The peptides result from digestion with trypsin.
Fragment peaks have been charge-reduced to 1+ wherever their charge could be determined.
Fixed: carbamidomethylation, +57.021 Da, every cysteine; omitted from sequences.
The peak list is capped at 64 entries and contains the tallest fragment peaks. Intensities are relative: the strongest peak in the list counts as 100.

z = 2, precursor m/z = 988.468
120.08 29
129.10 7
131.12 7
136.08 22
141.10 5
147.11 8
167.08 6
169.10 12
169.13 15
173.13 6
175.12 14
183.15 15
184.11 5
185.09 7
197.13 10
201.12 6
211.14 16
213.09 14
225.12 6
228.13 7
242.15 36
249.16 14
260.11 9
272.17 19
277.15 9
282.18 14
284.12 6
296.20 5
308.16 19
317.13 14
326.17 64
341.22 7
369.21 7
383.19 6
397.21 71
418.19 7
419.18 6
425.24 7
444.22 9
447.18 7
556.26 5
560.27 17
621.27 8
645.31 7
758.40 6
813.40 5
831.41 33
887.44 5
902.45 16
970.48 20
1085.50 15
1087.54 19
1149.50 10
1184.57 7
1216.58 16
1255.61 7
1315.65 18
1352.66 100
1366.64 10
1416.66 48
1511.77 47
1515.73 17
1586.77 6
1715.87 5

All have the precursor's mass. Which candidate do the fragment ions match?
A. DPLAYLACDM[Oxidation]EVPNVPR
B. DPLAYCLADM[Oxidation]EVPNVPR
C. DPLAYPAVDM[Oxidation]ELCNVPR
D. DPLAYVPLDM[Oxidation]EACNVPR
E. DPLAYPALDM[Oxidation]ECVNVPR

Final answer: C, DPLAYPAVDM[Oxidation]ELCNVPR. b and y ions with a match: 7 for A, 7 for B, 11 for C, 8 for D and 7 for E.

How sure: very high, 99%
Interpreted peaks:
m/z 136.08: immonium Y
m/z 175.12: y1
m/z 185.09: a2
m/z 213.09: b2
m/z 272.17: y2
m/z 282.18: internal PLA
m/z 308.16: b3-H2O
m/z 326.17: b3
m/z 369.21: a4
m/z 383.19: internal PAVD
m/z 397.21: b4
m/z 560.27: b5
m/z 645.31: y5
m/z 758.40: y6
m/z 887.44: y7
m/z 970.48: y8-CH4SO
m/z 1085.50: y9-CH4SO
m/z 1149.50: y9
m/z 1184.57: y10-CH4SO
m/z 1255.61: y11-CH4SO
m/z 1352.66: y12-CH4SO
m/z 1416.66: y12
m/z 1515.73: y13-CH4SO
m/z 1586.77: y14-CH4SO